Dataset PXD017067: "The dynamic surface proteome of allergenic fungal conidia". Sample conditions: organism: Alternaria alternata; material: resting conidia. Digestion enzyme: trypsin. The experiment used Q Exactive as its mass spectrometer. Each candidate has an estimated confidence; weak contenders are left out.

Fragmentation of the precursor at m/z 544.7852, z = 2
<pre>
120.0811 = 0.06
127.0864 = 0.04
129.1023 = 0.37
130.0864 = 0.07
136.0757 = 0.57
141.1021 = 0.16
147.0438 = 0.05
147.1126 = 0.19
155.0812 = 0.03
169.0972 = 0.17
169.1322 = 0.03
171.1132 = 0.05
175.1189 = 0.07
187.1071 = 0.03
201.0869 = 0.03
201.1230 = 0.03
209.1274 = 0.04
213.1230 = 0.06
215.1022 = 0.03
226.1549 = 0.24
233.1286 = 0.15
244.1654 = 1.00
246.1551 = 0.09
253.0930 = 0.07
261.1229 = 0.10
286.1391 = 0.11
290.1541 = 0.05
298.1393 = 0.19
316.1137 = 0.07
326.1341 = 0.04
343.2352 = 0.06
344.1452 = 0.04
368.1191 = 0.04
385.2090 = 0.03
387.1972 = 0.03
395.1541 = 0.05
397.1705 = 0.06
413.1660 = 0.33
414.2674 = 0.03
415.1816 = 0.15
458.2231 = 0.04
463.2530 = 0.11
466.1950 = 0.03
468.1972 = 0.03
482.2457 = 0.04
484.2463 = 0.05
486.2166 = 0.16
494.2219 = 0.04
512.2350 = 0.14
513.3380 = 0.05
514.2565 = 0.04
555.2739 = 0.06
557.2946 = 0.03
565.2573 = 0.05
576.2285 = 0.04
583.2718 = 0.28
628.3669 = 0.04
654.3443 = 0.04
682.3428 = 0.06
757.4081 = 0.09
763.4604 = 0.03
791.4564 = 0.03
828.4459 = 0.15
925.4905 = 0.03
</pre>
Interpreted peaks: 147.1126 y1, 244.1654 y2, 343.2352 y3, 414.2674 y4, 513.3380 y5, 628.3669 y6, 757.4081 y7, 828.4459 y8, 925.4905 y9, 463.2530 y9^2, 261.1229 b2, 576.2285 b5, 129.1023 y1-H2O, 130.0864 y1-NH3, 226.1549 y2-H2O, 233.1286 a2, 141.1021 int. PA-CO, 169.0972 int. PA, 171.1132 int. VA, 187.1071 int. DV-CO, 201.0869 int. AE, 215.1022 int. DV, 286.1391 int. DVA, 298.1393 int. PAE, 316.1137 int. AED, 326.1341 int. EDV-H2O, 344.1452 int. EDV, 385.2090 int. DVAV, 413.1660 int. PAED, 415.1816 int. AEDV, 512.2350 int. PAEDV, 583.2718 int. PAEDVA, 136.0757 Y immonium
Best candidate: YPAEDVAVPK
Reliability: 99%
Elemental formula: C50H77N11O16 | Intensity explained: 77% | Bonds covered: 9 of 9 | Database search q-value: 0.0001 | Protein match: 60S ribosomal protein L6 (AA0117_g6467, A0A177DLR6) | Position in protein: 33-42 | Neutral mass: 1087.556 Da | Termini: one end was not made by the enzyme | Stretches of unproven order: none